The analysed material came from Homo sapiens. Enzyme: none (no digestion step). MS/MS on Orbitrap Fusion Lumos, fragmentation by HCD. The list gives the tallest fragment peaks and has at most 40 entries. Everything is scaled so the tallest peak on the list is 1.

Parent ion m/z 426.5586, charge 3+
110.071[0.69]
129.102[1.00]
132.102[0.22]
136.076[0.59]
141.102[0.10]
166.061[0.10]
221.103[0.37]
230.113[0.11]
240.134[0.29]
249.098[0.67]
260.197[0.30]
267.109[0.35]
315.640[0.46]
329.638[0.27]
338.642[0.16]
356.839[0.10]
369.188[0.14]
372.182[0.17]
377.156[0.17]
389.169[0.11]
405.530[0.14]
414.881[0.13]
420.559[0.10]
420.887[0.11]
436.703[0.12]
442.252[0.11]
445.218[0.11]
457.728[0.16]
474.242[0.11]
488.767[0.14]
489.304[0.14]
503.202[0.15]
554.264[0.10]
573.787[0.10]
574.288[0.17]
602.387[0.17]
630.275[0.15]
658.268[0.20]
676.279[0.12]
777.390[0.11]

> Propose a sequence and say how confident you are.
1. EHQGSHLTQKL (99%)

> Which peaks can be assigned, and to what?
imm(H) (110.071) | y_1 (132.102) | internal-TQ (230.113) | b_2-H2O (249.098) | y_2 (260.197) | b_2 (267.109) | b_6-H2O++ (329.638) | b_6++ (338.642) | b_3-H2O (377.156) | parent-H2O+++ (420.559) | parent-NH3+++ (420.887) | b_8-H2O++ (436.703) | y_8++ (442.252) | y_4 (489.304) | b_10++ (573.787) | y_5 (602.387) | b_6-H2O (658.268) | b_6 (676.279)